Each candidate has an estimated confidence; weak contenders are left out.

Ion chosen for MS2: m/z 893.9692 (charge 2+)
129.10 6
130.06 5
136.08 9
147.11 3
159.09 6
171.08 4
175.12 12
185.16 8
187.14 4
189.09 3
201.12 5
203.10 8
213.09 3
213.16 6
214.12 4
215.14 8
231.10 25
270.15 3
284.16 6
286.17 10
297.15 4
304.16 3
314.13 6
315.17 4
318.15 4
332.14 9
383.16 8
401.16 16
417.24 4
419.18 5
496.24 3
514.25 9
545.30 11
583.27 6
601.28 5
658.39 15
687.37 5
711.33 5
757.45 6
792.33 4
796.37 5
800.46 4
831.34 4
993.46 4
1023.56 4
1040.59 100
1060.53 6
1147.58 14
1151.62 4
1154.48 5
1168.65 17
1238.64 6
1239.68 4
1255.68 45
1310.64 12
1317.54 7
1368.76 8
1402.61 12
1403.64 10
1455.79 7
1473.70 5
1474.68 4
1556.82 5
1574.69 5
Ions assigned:
mz,ion
159.09,imm(W)
171.08,internal-TS-H2O
175.12,y1
185.16,internal-VI-CO
189.09,internal-TS
201.12,internal-SL
203.10,a2
213.09,b2-H2O
213.16,internal-VI
231.10,b2
304.16,y2
314.13,b3-H2O
332.14,b3
401.16,b4-H2O
417.24,y3
419.18,b4
514.25,b5-H2O
545.30,y4
601.28,b6-H2O
658.39,y5
757.45,y6
1023.56,y8-NH3
1040.59,y8
1151.62,y9-NH3
1168.65,y9
1238.64,y10-NH3
1255.68,y10
1368.76,y11
1455.79,y12
Suggested sequence: TETSLSQPWVIQLER 0.99
Modified residues: none | Theoretical neutral mass: 1785.9261 Da | Precursor mass error: -1.3 ppm | Intensity explained: 64% | Cleavages seen: 12 of 14 | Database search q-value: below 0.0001 | Neutral mass: 1785.924 Da | Order taken from the database: T1-E2, P8-W9

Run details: Organism: Arabidopsis thaliana. Seedlings grown 8 days in liquid medium, labelled 6 h with 100 µM biotin (optionally 1 h cycloheximide pre-treatment); streptavidin purification of biotinylated proteins, on-bead trypsin digestion; EASY-nLC 1000 with Q Exactive Plus. Sample conditions: material: seedlings; time: 8 days growth, 6 h biotin labelling; medium: liquid medium; extract: streptavidin-purified biotinylated proteins, on-bead trypsin digest. The digest was prepared with trypsin. The mass spectrometer used for acquisition was Q Exactive Plus.